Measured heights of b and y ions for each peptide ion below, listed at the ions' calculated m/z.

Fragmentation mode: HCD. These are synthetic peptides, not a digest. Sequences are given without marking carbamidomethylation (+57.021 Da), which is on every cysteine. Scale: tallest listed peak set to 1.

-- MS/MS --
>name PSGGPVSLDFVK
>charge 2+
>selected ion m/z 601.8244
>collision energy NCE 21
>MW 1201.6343
m/z;norm. int.;assignment
147.113;0.364;y1+
185.092;0.855;b2+
242.114;0.190;b3+
246.181;0.105;y2+
299.135;0.575;b4+
393.250;0.303;y3+
396.188;0.044;b5+
452.761;0.103;y8++
481.271;0.030;y9++
495.256;0.300;b6+
508.277;0.134;y4+
509.782;0.070;y10++
553.298;0.145;y11++
582.288;0.115;b7+
621.361;0.121;y5+
695.372;0.049;b8+
708.393;0.419;y6+
807.461;0.033;y7+
810.399;0.249;b9+
904.514;0.493;y8+
957.468;0.104;b10+
961.535;0.191;y9+
1018.557;1.000;y10+
1056.536;0.198;b11+
1105.589;0.709;y11+

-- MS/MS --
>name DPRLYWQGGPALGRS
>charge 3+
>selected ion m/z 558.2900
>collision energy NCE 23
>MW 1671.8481
m/z;norm. int.;assignment
106.050;0.084;y1+
262.151;0.012;y2+
300.677;0.815;y6++
319.172;0.289;y3+
323.171;0.015;b5++
329.188;0.212;y7++
357.698;0.096;y8++
369.188;0.031;b3+
416.211;0.277;b6++
421.728;0.108;y9++
432.257;0.204;y4+
480.240;0.361;b7++
482.272;0.057;b4+
503.294;0.145;y5+
508.751;0.134;b8++
514.767;0.133;y10++
537.262;0.315;b9++
585.788;0.033;b10++
596.299;0.023;y11++
600.346;0.694;y6+
621.307;0.073;b11++
645.336;0.326;b5+
652.841;0.012;y12++
657.368;0.235;y7+
677.849;0.030;b12++
714.389;1.000;y8+
831.415;0.188;b6+
842.448;0.104;y9+
959.473;0.121;b7+
1016.495;0.073;b8+
1073.516;0.142;b9+

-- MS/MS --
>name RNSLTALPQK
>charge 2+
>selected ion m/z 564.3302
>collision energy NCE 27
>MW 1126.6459
m/z;norm. int.;assignment
147.113;0.114;y1+
271.151;0.005;b2+
275.171;0.025;y2+
322.180;0.015;b6++
358.183;0.005;b3+
372.224;0.725;y3+
378.722;0.041;b7++
427.248;0.021;b8++
471.267;0.016;b4+
485.308;0.047;y4+
572.315;0.030;b5+
643.352;0.142;b6+
657.393;0.008;y6+
756.436;1.000;b7+
853.489;0.012;b8+
971.552;0.011;y9+
981.548;0.158;b9+

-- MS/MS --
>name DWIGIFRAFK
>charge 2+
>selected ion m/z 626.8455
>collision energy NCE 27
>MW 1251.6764
m/z;norm. int.;assignment
147.113;0.067;y1+
294.181;0.040;y2+
302.114;0.841;b2+
415.198;0.084;b3+
419.750;0.027;y7++
472.219;0.096;b4+
476.292;0.309;y8++
521.319;0.051;y4+
569.332;0.155;y9++
585.303;0.018;b5+
668.388;0.233;y5+
781.472;0.073;y6+
838.493;1.000;y7+
951.577;0.406;y8+
959.510;0.052;b8+
1106.578;0.095;b9+

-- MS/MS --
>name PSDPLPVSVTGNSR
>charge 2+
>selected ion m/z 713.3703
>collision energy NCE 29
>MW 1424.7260
m/z;norm. int.;assignment
175.119;0.044;y1+
185.092;0.086;b2+
262.151;0.015;y2+
300.119;0.519;b3+
376.194;0.010;y3+
397.172;0.161;b4+
433.215;0.038;y4+
458.746;0.187;y9++
510.256;0.303;b5+
515.288;0.015;y10++
534.263;0.077;y5+
563.814;0.053;y11++
607.309;0.021;b6+
621.328;0.045;y12++
633.331;0.053;y6+
706.377;0.031;b7+
720.363;0.174;y7+
793.409;0.019;b8+
819.432;0.060;y8+
916.485;1.000;y9+
1029.569;0.048;y10+
1126.621;0.293;y11+
1241.648;0.037;y12+
1328.680;0.041;y13+

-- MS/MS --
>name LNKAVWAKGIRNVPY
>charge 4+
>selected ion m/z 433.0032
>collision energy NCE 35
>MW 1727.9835
m/z;norm. int.;assignment
182.081;0.406;y1+
228.134;0.318;b2+
279.134;1.000;y2+
356.229;0.200;b3+
356.711;0.088;b6++
392.229;0.089;b7++
413.256;0.253;b11+++
427.266;0.216;b4+
451.270;0.969;b12+++
473.777;0.028;y8++
484.293;0.373;b13+++
484.787;0.038;b9++
526.335;0.182;b5+
539.307;0.047;y14+++
541.329;0.059;b10++
602.335;0.059;y10++
619.380;0.037;b11++
648.346;0.033;y5+
651.870;0.025;y11++
676.401;0.315;b12++
687.388;0.019;y12++
725.936;0.023;b13++
783.451;0.074;b7+
818.452;0.099;y7+
946.547;0.039;y8+
968.568;0.017;b9+
1017.584;0.026;y9+